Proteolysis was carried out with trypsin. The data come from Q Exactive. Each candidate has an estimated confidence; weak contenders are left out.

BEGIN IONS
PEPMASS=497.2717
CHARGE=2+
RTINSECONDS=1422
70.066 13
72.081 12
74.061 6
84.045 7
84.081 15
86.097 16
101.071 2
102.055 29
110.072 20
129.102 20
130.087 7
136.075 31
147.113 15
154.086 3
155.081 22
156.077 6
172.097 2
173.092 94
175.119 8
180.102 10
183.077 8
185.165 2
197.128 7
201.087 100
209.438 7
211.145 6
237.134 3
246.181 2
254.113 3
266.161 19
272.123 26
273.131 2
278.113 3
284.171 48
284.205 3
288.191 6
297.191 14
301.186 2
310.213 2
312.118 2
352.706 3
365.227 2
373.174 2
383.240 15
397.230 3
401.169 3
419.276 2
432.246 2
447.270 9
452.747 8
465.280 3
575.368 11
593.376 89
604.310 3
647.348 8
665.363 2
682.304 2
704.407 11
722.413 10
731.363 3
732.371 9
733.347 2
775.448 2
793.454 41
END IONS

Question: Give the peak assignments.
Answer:
  147.113 y1
  284.171 y2
  383.240 y3
  593.376 y5
  297.191 y5 2+
  722.413 y6
  793.454 y7
  397.230 y7 2+
  201.087 b2
  272.123 b3
  401.169 b4
  129.102 y1-H2O
  130.087 y1-NH3
  266.161 y2-H2O
  365.227 y3-H2O
  704.407 y6-H2O
  352.706 y6-H2O 2+
  775.448 y7-H2O
  452.747 y8-H2O 2+
  183.077 b2-H2O
  254.113 b3-H2O
  173.092 a2
  373.174 a4
  211.145 PL internal
  237.134 VH internal
  310.213 PLV internal
  447.270 PLVH internal
  70.066 immonium P
  72.081 immonium V
  84.045 immonium E-H2O
  84.081 immonium K-NH3
  86.097 immonium L/I
  102.055 immonium E
  110.072 immonium H

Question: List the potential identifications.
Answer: {"AEAEPLVHK": "99%"}

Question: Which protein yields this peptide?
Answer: Isochorismatase (RAM_26085, A0A9R0UAC5), residues 75 to 83.

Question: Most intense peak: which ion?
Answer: m/z 201.087 represents b2, namely the first 2 residues (AE), charge 1+.

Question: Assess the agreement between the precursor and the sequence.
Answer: By calculation the m/z is 497.2718, which means an error of -0.2 ppm.

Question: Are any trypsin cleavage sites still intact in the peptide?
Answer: There are none.